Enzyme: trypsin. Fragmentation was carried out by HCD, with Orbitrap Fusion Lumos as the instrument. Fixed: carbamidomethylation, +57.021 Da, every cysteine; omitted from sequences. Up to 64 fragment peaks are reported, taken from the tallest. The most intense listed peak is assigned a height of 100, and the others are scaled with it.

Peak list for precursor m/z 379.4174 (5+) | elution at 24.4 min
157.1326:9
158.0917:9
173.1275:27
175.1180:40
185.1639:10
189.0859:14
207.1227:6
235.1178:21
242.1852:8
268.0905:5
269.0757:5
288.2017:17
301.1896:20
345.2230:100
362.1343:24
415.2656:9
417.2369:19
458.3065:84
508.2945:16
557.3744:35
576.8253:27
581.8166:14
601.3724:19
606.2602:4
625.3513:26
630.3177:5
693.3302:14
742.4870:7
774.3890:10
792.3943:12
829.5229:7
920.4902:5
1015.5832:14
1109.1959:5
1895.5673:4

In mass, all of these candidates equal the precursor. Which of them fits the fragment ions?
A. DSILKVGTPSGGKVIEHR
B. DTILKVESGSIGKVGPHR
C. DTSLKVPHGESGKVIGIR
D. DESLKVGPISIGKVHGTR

DTSLKVPHGESGKVIGIR, choice C. The matched b and y ions number 1 for A, 1 for B, 13 for C and 1 for D.

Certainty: 0.99
Assignments:
m/z 158.0917: y1-NH3
m/z 175.1180: y1
m/z 189.0859: a2
m/z 207.1227: int. PH-CO
m/z 235.1178: int. PH
m/z 242.1852: int. LK
m/z 288.2017: y2
m/z 345.2230: y3
m/z 415.2656: y8^2
m/z 417.2369: y12^3
m/z 458.3065: y4
m/z 508.2945: y10^2
m/z 557.3744: y5
m/z 576.8253: y11^2
m/z 625.3513: y12^2
m/z 742.4870: y7
m/z 829.5229: y8
m/z 1015.5832: y10